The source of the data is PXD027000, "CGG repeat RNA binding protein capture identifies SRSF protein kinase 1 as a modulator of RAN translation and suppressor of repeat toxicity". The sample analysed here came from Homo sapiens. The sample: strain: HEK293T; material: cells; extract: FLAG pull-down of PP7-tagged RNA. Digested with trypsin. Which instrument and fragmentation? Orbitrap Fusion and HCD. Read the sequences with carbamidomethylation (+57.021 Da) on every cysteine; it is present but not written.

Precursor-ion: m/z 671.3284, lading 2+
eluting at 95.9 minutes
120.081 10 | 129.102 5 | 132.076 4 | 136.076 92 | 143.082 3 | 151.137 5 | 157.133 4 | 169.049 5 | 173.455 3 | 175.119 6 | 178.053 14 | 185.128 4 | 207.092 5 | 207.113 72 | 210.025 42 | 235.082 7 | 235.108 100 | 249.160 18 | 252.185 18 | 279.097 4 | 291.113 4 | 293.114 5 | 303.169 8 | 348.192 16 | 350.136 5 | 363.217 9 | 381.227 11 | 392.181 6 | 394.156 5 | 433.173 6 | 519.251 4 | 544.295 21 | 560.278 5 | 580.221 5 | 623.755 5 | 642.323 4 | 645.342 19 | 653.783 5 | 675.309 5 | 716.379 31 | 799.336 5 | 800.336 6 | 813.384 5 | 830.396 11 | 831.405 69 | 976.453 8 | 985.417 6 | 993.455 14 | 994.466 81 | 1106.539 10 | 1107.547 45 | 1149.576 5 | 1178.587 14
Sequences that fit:
1) YALYDATYETK[Label:2H(4)] - 99%
PTMs: a SILAC label on K11 | Monoisotopic mass: 1340.6438 Da | Bonds covered: 10 of 10 | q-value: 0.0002 | Stretches of unproven order: none
Peak identities: 235.11 (b2) | 136.08 (imm. Y) | 994.47 (y8) | 207.11 (a2) | 831.41 (y7) | 1107.55 (y9) | 716.38 (y6) | 544.30 (y4) | 645.34 (y5) | 252.19 (y2) | 348.19 (b3) | 1178.59 (y10) | 381.23 (y3) | 363.22 (y3-H2O) | 976.45 (y8-H2O) | 392.18 (LYD internal) | 813.38 (y7-H2O) | 293.11 (YE internal) | 350.14 (YDA internal) | 151.14 (y1) | 279.10 (YD internal) | 157.13 (AL-CO internal) | 185.13 (AL internal)